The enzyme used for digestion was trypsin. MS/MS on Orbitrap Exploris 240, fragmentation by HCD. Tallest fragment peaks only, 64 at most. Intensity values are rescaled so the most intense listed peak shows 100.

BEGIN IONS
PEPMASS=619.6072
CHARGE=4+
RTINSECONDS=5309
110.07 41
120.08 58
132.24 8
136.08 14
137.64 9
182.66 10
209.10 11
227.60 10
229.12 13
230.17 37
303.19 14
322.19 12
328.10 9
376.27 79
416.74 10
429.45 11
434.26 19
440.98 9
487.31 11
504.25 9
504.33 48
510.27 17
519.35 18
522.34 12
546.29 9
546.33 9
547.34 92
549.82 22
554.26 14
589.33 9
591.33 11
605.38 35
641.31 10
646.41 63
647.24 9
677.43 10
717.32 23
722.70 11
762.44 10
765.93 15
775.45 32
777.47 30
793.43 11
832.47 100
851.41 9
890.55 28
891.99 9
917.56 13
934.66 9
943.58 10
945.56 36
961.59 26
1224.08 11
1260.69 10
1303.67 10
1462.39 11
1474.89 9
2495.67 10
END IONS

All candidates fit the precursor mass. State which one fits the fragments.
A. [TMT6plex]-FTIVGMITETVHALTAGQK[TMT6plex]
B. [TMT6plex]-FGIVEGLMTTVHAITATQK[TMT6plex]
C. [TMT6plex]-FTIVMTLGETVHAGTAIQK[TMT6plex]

Candidate B. Match counts for b and y ions: 3 for A, 16 for B and 3 for C.

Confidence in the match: 99%
Fragment annotation:
ion	m/z
y1+	376.27
y2+	504.33
y3+	605.38
y3++	303.19
y5+	777.47
y6+	890.55
y7+	961.59
y8++	549.82
y12++	765.93
b2+	434.26
b3+	547.34
b4+	646.41
b5+	775.45
b6+	832.47
b7+	945.56
b13++	793.43
y2-NH3+	487.31
y7-H2O+	943.58
b10-H2O+	1260.69
a3+	519.35
a7+	917.56
int(HA)	209.10
int(VE)	229.12
int(HAI)	322.19
immonium H	110.07
immonium F	120.08
cleaved tag	230.17